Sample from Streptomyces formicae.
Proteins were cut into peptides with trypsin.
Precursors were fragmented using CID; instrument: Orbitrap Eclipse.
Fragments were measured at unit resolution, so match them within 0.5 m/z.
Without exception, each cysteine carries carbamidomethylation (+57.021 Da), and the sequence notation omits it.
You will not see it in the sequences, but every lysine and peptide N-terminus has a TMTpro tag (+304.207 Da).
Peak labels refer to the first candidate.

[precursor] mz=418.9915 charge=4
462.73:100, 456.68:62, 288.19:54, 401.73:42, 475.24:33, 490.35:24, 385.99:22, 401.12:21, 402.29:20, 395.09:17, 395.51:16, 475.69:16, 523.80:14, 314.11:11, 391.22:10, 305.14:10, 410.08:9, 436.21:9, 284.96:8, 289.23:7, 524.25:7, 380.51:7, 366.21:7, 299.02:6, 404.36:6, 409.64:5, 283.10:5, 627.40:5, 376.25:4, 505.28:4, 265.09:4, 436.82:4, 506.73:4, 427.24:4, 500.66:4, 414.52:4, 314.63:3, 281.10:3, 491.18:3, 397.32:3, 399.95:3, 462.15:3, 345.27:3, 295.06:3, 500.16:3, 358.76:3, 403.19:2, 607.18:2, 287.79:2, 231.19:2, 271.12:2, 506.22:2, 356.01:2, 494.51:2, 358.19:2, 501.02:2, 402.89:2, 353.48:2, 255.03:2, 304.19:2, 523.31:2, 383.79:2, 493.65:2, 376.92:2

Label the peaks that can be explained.
288.19 y2 | 490.35 y4 | 314.11 y5^2 | 436.21 y7^2 | 401.73 b4^2 | 475.24 b5^2 | 523.80 b6^2 | 395.51 b7^3 | 462.73 b9^3 | 305.14 y5-18^2 | 491.18 y4+i

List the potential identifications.
#1 RILDFPHSDLR (prob. 99%)